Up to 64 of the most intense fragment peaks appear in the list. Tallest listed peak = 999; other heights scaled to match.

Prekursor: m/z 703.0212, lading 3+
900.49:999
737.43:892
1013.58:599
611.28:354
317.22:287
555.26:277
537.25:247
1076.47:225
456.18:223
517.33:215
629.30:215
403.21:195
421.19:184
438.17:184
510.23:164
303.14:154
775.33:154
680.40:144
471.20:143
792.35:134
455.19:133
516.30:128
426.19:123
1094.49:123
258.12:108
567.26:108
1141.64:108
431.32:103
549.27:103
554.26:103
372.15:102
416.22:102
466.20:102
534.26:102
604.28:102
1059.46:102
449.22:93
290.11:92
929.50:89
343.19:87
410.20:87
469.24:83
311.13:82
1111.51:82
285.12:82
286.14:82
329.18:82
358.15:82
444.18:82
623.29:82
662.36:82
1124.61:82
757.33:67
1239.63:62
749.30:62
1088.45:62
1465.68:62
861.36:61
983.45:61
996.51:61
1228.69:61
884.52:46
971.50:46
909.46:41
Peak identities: y3 = 317.22, y5 = 517.33, y6 = 680.40, y7 = 737.43, y8 = 900.49, y9 = 1013.58, y10 = 1141.64, y11 = 1228.69, b3 = 372.15, b6 = 629.30, b7 = 792.35, b10 = 1094.49, y10-NH3 = 1124.61, b4-H2O = 455.19, b4-NH3 = 456.18, b5-H2O = 554.26, b6-H2O = 611.28, b7-NH3 = 775.33, b8-H2O = 861.36, b10-H2O = 1076.47, internal SQL = 329.18, internal YSSQ = 466.20
Best candidate: QENTVGYSSQLYGYSLLGK [99%]
Mods: none
Calculated mass: 2106.0269 Da
Precursor error: +7.0 ppm
Cleavages seen: 11 of 18
Order not fixed by the main ion series: Q1-N3, T4-G6, S15-L16, L17-K19

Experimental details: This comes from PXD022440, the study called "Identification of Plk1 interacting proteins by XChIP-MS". Sample source (organism): Xenopus laevis. Recorded for this sample: material: chromatin immunoprecipitate from sperm nuclei replicated in egg extract; extract: formaldehyde cross-linked chromatin immunoprecipitation, in-gel tryptic digest. Cleavage enzyme: trypsin. Acquired on TripleTOF 4600.